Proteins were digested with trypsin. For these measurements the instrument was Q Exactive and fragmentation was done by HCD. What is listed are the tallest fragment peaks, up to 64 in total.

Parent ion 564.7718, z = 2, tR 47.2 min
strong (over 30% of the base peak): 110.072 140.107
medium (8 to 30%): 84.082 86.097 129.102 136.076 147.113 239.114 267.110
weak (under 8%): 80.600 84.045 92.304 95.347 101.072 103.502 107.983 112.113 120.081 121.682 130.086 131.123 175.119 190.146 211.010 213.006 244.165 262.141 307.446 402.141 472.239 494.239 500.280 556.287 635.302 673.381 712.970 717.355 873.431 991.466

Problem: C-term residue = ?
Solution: Lysine, K.

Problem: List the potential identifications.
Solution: HENIPFEDK (prob. 99%)

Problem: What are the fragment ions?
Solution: 147.113 y1 +K, 262.141 y2 +D, 635.302 y5 +PFE, 991.466 y8 +ENI, 267.110 b2 +HE, 494.239 b4 +NI, 129.102 y1-H2O, 130.086 y1-NH3, 239.114 a2, 84.045 immonium E-H2O, 84.082 immonium K-NH3, 86.097 immonium L/I, 110.072 immonium H, 120.081 immonium F